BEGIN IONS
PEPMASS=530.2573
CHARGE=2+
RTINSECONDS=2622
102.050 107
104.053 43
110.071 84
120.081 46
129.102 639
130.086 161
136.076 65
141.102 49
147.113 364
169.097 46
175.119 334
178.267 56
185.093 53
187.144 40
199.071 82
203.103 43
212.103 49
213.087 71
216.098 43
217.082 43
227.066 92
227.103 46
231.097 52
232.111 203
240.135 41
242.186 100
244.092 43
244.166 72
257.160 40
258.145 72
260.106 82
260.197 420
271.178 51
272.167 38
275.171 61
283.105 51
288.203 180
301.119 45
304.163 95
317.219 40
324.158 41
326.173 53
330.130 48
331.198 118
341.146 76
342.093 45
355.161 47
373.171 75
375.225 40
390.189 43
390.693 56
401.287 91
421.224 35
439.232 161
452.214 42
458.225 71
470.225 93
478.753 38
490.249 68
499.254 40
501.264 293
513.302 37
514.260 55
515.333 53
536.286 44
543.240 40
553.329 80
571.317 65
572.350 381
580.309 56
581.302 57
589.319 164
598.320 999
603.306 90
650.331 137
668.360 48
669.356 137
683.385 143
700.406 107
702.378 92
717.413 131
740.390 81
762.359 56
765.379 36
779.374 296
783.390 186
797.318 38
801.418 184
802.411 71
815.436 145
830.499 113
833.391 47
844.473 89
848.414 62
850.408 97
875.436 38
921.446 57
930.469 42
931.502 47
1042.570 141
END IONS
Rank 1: EDDQGNILR
Estimated confidence: 0.99
Molecular formula: C42H70N14O18
Precursor mass error: +0.8 ppm
Explained intensity: 16%
Residues the ladder does not order: none
Marked peaks: {"y1": 175.119, "a2": 217.082, "b2-H2O": 227.066, "y2-NH3": 271.178, "y2": 288.203, "b3-H2O": 342.093, "y3": 401.287, "y4": 515.333, "y5": 572.350, "y6-NH3": 683.385, "y6": 700.406, "y7": 815.436, "y8": 930.469}

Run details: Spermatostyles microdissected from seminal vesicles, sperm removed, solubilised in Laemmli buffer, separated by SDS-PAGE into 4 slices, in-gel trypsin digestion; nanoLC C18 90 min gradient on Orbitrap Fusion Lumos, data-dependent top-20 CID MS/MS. Sample details: organism: Cuerna striata; material: spermatostyles (pooled from several males); extract: SDS-PAGE gel slice, in-gel tryptic digest; fraction: gel slice 2. The proteins were cleaved with trypsin. The instrument was Orbitrap Fusion Lumos.